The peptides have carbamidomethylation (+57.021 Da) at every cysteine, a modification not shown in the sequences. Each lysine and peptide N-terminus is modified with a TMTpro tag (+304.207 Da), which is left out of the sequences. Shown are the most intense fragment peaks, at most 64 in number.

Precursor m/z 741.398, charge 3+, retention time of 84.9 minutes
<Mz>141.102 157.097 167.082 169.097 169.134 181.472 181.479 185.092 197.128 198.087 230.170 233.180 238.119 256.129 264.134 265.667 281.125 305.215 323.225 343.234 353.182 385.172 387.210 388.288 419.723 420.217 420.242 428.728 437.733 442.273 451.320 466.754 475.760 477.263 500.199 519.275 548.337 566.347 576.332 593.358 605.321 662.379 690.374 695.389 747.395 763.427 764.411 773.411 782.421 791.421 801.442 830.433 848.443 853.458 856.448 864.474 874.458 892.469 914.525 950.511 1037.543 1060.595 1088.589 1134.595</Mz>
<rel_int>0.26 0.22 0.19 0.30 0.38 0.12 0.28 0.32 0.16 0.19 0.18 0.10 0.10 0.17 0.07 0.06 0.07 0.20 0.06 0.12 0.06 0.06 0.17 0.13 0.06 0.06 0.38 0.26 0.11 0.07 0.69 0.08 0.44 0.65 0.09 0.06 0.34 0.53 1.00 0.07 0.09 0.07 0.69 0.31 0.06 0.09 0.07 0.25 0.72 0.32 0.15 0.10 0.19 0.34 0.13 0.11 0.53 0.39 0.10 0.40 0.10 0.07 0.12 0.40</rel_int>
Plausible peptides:
1. DGVNTTPVPSPASEDK (99%)
Modified residues: only the fixed ones
Formula: C83[13C]14H158N20[15N]4O34
Matched intensity: 80%
Protein: ADP-ribose glycohydrolase MACROD2 (Macrod2, Q3UYG8)
Taxon: Mus musculus
Order taken from the database: P7-V8
Fragment ions: y1 at 451.320 | y2 at 566.347 | y3 at 695.389 | y4 at 782.421 | y5 at 853.458 | y6 at 950.511 | y6++ at 475.760 | y7 at 1037.543 | y7++ at 519.275 | y8 at 1134.595 | b1 at 420.242 | b2 at 477.263 | b3 at 576.332 | b4 at 690.374 | b5 at 791.421 | b6 at 892.469 | b8 at 1088.589 | y4-H2O at 764.411 | y6-H2O++ at 466.754 | b5-H2O at 773.411 | b6-H2O at 874.458 | a3 at 548.337 | a4 at 662.379 | a5 at 763.427 | a6 at 864.474 | a8 at 1060.595 | internal PA-CO at 141.102 | internal GV at 157.097 | internal PS-H2O at 167.082 | internal PA at 169.097 | internal PV-CO at 169.134 | internal PS at 185.092 | internal PV at 197.128 | internal SPA-H2O at 238.119 | internal SPA at 256.129 | internal PSPA at 353.182 | internal PASE at 385.172 | internal PASED at 500.199 | whole tag at 305.215

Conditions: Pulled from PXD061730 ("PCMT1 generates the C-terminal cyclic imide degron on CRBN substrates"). The study covers Homo sapiens and Mus musculus. Urea lysis, reduction and alkylation, methanol-chloroform precipitation, Lys-C/trypsin digestion, TMTpro 16-plex labelling, high-pH reverse-phase fractionation into 20 pooled fractions, LC-MS/MS on an Orbitrap Eclipse. The peptides come from proteins digested with trypsin. The fragmentation method was HCD, and the measurements were made on Orbitrap Eclipse.